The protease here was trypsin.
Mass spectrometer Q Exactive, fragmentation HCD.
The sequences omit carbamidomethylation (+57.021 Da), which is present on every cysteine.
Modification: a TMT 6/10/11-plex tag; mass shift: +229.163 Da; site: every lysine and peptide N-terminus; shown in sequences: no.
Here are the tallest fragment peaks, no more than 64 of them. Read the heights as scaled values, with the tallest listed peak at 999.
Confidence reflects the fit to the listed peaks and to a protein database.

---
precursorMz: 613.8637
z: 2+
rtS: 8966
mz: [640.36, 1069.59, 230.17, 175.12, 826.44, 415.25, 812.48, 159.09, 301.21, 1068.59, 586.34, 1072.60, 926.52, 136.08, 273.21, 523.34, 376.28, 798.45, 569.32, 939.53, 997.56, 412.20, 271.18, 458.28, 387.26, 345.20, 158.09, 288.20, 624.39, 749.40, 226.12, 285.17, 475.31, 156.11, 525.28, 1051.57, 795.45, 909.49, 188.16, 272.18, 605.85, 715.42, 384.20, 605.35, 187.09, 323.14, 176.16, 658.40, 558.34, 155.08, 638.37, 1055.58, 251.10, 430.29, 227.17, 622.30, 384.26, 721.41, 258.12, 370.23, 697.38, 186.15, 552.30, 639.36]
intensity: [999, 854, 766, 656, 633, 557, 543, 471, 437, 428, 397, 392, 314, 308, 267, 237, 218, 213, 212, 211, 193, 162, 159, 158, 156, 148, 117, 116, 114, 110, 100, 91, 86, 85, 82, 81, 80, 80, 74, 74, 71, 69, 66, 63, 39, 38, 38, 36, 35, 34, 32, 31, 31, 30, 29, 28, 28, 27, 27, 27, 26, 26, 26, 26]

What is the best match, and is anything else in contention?
ANPGAWILR
P(correct): 0.99

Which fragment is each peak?
175.12,y1
288.20,y2
658.40,y5
715.42,y6
812.48,y7
926.52,y8
301.21,b1
415.25,b2
569.32,b4
640.36,b5
826.44,b6
939.53,b7
158.09,y1-NH3
271.18,y2-NH3
384.26,y3-NH3
795.45,y7-NH3
909.49,y8-NH3
552.30,b4-NH3
273.21,a1
387.26,a2
798.45,a6
605.35,parent-NH3²⁺
155.08,internal-PG
226.12,internal-PGA
227.17,internal-IL
258.12,internal-AW
412.20,internal-PGAW
525.28,internal-PGAWI
638.37,internal-PGAWIL
159.09,imm W
230.17,cleaved tag
605.85,parent-NH3²⁺ iso1

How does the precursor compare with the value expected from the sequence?
From the calculated m/z, 613.8640, an error of -0.5 ppm follows.

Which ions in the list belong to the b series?
b1, b2, b4, b5, b6 and b7.

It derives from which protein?
UDP-glucose:glycoprotein glucosyltransferase 1 (UGGT1, Q9NYU2), residues 1158 to 1166 (shared; other genes: 1).